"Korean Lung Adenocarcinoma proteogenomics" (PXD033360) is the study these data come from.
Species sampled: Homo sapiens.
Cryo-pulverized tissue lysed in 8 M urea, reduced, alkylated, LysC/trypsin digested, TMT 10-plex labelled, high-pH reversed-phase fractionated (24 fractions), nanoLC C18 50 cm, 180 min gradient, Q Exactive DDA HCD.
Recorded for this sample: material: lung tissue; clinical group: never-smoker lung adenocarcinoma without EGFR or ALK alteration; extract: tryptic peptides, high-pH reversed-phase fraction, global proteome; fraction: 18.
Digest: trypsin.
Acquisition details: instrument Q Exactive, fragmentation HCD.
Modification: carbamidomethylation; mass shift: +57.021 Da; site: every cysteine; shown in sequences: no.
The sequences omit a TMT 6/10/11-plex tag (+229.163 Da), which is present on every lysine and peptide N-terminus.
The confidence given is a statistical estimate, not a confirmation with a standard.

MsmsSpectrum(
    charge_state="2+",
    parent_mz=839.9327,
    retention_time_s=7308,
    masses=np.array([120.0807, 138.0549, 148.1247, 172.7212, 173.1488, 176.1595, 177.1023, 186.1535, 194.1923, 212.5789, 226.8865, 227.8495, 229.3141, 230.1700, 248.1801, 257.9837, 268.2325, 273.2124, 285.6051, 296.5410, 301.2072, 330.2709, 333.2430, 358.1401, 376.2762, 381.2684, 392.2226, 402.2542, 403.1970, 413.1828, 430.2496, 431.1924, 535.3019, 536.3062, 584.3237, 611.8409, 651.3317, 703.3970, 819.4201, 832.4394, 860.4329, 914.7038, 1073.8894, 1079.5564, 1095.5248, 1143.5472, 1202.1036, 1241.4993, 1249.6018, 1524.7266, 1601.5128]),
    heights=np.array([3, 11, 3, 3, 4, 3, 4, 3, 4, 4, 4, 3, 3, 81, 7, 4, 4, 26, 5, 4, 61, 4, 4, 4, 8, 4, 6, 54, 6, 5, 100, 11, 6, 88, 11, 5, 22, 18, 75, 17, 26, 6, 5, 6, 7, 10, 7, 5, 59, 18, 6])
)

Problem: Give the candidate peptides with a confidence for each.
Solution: AEPGFEPADCK (99%)

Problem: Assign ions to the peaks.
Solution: immonium F at 120.08; intact tag at 230.17; a(1) at 273.21; b(1) at 301.21; y(1) at 376.28; a(2) at 402.25; b(2) at 430.25; int. EPGF at 431.19; y(2) at 536.31; b(4) at 584.32; y(3) at 651.33; y(5) at 819.42; a(6) at 832.44; b(6) at 860.43; y(7) at 1095.52; b(9) at 1143.55; y(9) at 1249.60

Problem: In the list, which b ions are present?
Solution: b1, b2, b4, b6 and b9.